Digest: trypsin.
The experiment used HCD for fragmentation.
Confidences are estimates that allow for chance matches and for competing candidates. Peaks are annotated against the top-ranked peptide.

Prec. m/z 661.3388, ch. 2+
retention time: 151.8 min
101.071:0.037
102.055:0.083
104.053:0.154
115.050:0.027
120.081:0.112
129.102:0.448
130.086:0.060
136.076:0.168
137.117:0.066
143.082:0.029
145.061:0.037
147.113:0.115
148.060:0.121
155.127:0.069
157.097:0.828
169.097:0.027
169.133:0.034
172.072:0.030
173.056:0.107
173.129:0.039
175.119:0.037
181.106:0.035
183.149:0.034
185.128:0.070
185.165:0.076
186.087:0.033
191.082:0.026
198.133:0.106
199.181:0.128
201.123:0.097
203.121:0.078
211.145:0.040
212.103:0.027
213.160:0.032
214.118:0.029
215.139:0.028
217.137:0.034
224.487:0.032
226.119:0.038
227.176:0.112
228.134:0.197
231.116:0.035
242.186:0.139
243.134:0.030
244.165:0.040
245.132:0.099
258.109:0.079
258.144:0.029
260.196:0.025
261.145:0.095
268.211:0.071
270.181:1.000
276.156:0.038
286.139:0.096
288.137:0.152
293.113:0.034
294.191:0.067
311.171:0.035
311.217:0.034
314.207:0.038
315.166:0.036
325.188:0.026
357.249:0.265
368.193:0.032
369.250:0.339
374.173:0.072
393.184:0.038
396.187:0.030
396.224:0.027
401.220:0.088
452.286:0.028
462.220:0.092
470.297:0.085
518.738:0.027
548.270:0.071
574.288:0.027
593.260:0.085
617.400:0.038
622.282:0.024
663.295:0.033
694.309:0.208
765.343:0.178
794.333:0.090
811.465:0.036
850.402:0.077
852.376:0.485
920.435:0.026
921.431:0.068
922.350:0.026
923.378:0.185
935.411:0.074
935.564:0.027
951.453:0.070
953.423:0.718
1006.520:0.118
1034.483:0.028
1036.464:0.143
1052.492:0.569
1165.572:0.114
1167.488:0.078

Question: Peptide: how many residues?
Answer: Its length is 12 residues.

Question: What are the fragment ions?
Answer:
immonium E: 102.06
immonium M: 104.05
a(1): 129.10
y(1)-NH3: 130.09
y(1): 147.11
b(1): 157.10
VT-CO internal: 173.13
IV-CO internal: 185.17
VT internal: 201.12
IV internal: 213.16
a(2): 242.19
y(2)-H2O: 258.14
b(2): 270.18
y(2): 276.16
IVT internal: 314.21
b(3): 369.25
y(7)-H2O++: 374.17
b(4)-H2O: 452.29
y(4): 462.22
b(4): 470.30
y(11)-H2O++: 574.29
y(5): 593.26
y(6): 694.31
y(7): 765.34
y(8): 852.38
y(9)-H2O: 935.41
y(9): 953.42
y(10)-H2O: 1034.48
y(10): 1052.49
y(11): 1165.57

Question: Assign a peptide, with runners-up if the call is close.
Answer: [Carbamyl]-LIVTSATMDAEK (confidence 0.99)

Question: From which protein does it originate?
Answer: Pre-mRNA-splicing factor ATP-dependent RNA helicase PRP16 (DHX38, Q92620), residues 680 to 691.